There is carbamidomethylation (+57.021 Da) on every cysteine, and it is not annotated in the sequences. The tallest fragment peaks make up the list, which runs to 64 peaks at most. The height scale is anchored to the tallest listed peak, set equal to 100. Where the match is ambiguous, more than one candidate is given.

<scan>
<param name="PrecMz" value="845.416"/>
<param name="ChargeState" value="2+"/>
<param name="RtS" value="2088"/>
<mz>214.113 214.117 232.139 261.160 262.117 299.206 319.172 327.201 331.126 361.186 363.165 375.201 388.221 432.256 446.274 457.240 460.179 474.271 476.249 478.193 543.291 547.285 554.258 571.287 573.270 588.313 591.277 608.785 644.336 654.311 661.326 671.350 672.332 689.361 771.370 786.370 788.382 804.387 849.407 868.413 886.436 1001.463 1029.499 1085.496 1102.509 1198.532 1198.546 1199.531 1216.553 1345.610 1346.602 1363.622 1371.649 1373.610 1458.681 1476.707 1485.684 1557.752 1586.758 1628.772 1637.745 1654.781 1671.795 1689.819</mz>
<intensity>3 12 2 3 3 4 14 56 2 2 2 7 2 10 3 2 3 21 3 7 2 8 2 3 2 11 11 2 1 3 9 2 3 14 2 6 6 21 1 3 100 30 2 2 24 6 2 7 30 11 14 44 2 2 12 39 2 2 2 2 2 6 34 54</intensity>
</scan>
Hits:
1. NVIFNTDPQNDLSGR, 99%
Calculated mass: 1688.8118 Da
Cleavages seen: 11 of 14
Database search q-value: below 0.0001
Protein: TonB-dependent receptor (CCNA_01042, A0A0H3C705)
Residues: 286-300
Protein's organism: Caulobacter vibrioides
Precursor neutral mass: 1688.817 Da
Fragment matches:
232.139 → y2+ +GR
319.172 → y3+ +S
432.256 → y4+ +L
547.285 → y5+ +D
661.326 → y6+ +N
886.436 → y8+ +PQ
1001.463 → y9+ +D
1102.509 → y10+ +T
1216.553 → y11+ +N
608.785 → y11++
1363.622 → y12+ +F
1476.707 → y13+ +I
214.117 → b2+ +NV
327.201 → b3+ +I
474.271 → b4+ +F
588.313 → b5+ +N
689.361 → b6+ +T
804.387 → b7+ +D
1029.499 → b9+ +PQ
1371.649 → b12+ +NDL
1458.681 → b13+ +S
771.370 → y7-H2O+
1198.546 → y11-H2O+
1199.531 → y11-NH3+
1345.610 → y12-H2O+
1346.602 → y12-NH3+
1557.752 → y14-H2O+
457.240 → b4-NH3+
571.287 → b5-NH3+
671.350 → b6-H2O+
672.332 → b6-NH3+
786.370 → b7-H2O+
299.206 → a3+
446.274 → a4+
1689.819 → precursor+
261.160 → internal IF
262.117 → internal FN
331.126 → internal NTD
363.165 → internal FNT
375.201 → internal IFN
476.249 → internal IFNT
478.193 → internal FNTD

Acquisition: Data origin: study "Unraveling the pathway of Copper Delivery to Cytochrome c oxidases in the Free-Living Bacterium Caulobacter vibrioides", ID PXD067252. This sample is of Caulobacter vibrioides NA1000 origin. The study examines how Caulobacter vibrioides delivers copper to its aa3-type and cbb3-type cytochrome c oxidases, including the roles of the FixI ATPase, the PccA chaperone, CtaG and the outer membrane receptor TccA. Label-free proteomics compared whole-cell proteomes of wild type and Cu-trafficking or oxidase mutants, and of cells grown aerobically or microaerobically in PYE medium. Sample conditions: strain: NA1000; material: whole cells. Enzymatic digestion was performed using trypsin. Instrument = timsTOF Pro.